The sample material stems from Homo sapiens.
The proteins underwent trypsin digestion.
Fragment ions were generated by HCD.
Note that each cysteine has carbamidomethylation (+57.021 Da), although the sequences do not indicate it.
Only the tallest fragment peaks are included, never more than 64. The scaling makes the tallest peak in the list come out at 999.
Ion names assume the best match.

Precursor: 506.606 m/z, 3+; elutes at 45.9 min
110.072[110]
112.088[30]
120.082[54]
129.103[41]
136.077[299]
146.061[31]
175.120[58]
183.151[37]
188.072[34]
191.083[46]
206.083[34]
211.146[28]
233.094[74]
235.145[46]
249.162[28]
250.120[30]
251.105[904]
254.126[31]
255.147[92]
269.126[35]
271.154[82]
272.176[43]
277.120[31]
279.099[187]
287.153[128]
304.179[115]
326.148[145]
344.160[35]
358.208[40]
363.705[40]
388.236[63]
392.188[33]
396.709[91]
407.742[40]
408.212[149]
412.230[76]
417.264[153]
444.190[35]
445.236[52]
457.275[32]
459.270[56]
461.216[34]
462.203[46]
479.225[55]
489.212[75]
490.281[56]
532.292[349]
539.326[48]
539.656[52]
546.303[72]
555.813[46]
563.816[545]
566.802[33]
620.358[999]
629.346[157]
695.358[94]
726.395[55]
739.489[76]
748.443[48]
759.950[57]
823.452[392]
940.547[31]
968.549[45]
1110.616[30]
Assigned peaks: y1 +R = 175.120, y2 +P = 272.176, y4 +PY = 532.292, y5 +P = 629.346, y6 +P = 726.395, y6²⁺ = 363.705, y7 +P = 823.452, y7²⁺ = 412.230, y8²⁺ +R = 490.281, y9²⁺ +F = 563.816, y10²⁺ +L = 620.358, b2 +N(deam)Y = 279.099, b3 +L = 392.188, b5 +FR = 695.358, b6²⁺ +P = 396.709, b7²⁺ +P = 445.236, y2-NH3 = 255.147, a2 = 251.105, internal FR = 304.179, internal LFR = 417.264, Imm-R-NH3 = 112.088, Imm-F = 120.082, Imm-Y = 136.077
Likeliest peptide: N(deam)YLFRPPPPYPR (very high)
Elemental formula: C74H104N18O17
Backbone bonds with an ion: 9 of 11
Observed mass: 1516.796 Da
Residues the ladder does not order: N1-Y2, P9-Y10